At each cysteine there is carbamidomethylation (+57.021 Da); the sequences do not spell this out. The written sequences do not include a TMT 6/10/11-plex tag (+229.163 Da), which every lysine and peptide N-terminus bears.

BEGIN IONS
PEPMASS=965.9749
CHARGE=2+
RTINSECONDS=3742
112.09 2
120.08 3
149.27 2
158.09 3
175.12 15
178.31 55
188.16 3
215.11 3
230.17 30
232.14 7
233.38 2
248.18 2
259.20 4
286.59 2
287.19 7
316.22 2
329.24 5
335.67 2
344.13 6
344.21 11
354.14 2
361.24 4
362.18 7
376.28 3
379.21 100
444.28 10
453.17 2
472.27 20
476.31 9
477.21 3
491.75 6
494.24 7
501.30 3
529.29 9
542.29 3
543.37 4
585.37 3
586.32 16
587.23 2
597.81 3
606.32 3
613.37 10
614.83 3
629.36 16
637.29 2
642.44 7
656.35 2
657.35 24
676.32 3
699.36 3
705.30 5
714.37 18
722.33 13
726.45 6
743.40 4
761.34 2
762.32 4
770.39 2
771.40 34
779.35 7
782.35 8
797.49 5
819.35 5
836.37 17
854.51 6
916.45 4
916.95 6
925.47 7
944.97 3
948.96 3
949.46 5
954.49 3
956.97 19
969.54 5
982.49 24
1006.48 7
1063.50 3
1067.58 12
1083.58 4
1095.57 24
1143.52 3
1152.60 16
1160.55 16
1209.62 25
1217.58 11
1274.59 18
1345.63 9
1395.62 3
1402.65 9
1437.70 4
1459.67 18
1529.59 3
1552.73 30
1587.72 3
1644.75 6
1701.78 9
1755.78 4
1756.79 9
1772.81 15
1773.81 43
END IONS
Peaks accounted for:
- 175.12: y1
- 232.14: y2
- 379.21: y3
- 494.24: y4
- 722.33: y6
- 779.35: y7
- 836.37: y8
- 949.46: y9
- 1006.48: y10
- 1063.50: y11
- 1160.55: y12
- 1217.58: y13
- 1274.59: y14
- 1345.63: y15
- 1402.65: y16
- 1459.67: y17
- 1587.72: y18
- 1644.75: y19
- 287.19: b1
- 344.21: b2
- 472.27: b3
- 529.29: b4
- 586.32: b5
- 657.35: b6
- 714.37: b7
- 771.40: b8
- 925.47: b10
- 982.49: b11
- 1095.57: b12
- 1152.60: b13
- 1209.62: b14
- 1437.70: b16
- 1552.73: b17
- 158.09: y1-17
- 215.11: y2-17
- 362.18: y3-17
- 477.21: y4-17
- 705.30: y6-17
- 761.34: y7-18
- 762.32: y7-17
- 819.35: y8-17
- 1143.52: y12-17
- 259.20: a1
- 316.22: a2
- 444.28: a3
- 501.30: a4
- 629.36: a6
- 743.40: a8
- 954.49: a11
- 1067.58: a12
- 956.97: parent-18^2
- 344.13: PMD internal
- 112.09: immonium R-17
- 120.08: immonium F
- 230.17: cleaved tag
Candidate sequences:
#1 GGQGGAGGPGGLGGPMDFGR (confidence 99%)
Precursor mass error: +1.8 ppm | Explained intensity: 71% | Order not fixed by the main ion series: P15-M16

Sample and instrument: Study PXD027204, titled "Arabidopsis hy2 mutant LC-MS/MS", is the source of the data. Sample from Arabidopsis thaliana. Sample conditions: strain: Col-4; material: seedlings; genotype: wild type; medium: half-strength Murashige and Skoog, 1% sucrose, agar; fraction: 5. Protease: trypsin. Fragmentation by HCD; spectra measured on Orbitrap Fusion Lumos.